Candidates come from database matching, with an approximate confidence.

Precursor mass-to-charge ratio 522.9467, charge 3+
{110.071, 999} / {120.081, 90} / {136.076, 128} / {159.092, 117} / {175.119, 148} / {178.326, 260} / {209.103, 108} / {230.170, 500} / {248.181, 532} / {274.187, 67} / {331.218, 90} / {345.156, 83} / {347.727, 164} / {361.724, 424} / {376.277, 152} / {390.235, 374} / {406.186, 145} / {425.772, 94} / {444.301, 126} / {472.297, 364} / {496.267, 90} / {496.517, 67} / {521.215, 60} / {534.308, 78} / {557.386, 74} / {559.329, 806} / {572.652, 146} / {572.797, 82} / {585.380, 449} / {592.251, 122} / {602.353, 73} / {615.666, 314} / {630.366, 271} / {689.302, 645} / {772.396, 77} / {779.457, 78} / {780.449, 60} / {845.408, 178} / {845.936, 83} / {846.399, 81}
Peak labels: 175.119 [y1 +R]; 406.186 [y3 +C(+57.02)A]; 521.215 [y4 +D]; 592.251 [y5 +A]; 689.302 [y6 +P]; 345.156 [y6^2]; 472.297 [b2 +(+229.16)-IE]; 585.380 [b3 +I]; 361.724 [b4^2 +H]; 779.457 [b5 +G]; 390.235 [b5^2]; 444.301 [a2]; 557.386 [a3]; 110.071 [Imm-H]; 230.170 [intact tag]
Top hit: (+229.16)-IEIHGVPADC(+57.02)AR, 0.99
Calculated monoisotopic mass: 1565.8187 Da | Precursor error: -0.3 ppm | Matched intensity: 52% | Source protein: 1-phosphatidylinositol 4,5-bisphosphate phosphodiesterase delta-3 (PLCD3, Q8N3E9) | Position in protein: 690-701 | Organism: Homo sapiens | Neutral mass: 1565.818 Da

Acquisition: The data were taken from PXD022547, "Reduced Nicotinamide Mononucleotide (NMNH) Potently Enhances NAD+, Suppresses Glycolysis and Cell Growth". Sample organism: Homo sapiens. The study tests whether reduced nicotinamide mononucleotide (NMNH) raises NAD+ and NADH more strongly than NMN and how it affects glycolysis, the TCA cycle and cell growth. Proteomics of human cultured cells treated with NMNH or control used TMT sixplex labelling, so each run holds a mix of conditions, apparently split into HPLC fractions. The sample: material: cultured cells. Digestion of the proteins employed trypsin. Instrument: Orbitrap Fusion Lumos, HCD.